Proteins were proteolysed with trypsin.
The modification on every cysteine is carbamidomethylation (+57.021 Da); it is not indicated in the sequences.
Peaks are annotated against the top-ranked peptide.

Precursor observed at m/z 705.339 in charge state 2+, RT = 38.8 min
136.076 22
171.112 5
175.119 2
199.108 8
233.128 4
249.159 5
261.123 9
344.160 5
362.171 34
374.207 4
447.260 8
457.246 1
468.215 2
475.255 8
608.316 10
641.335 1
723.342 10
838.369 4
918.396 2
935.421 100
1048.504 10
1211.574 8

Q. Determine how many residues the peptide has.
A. Length: 12 residues.

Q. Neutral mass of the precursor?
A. 1408.663 Da [(m/z − 1.00728) × 2].

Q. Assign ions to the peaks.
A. 175.119 y1 +R; 608.316 y5; 723.342 y6 +D; 838.369 y7 +D; 935.421 y8 +P; 468.215 y8^2+; 1048.504 y9 +I; 1211.574 y10 +Y; 199.108 b2 +TP; 362.171 b3 +Y; 475.255 b4 +I; 918.396 y8-17; 344.160 b3-18; 457.246 b4-18; 171.112 a2; 447.260 a4; 233.128 PY-28 internal; 261.123 PY internal; 374.207 PYI internal; 136.076 immonium Y

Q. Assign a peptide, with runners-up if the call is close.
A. TPYIPDDQAYAR
Reliability: firm

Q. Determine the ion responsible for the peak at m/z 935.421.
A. That's y8 at m/z 935.421, in other words the last 8 residues (PDDQAYAR), charge 1+.

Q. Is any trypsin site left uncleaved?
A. Zero missed sites.

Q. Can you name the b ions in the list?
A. b2, b3 and b4.

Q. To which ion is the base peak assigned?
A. The identity of the m/z 935.421 peak is y8: the last 8 residues (PDDQAYAR), charge 1+.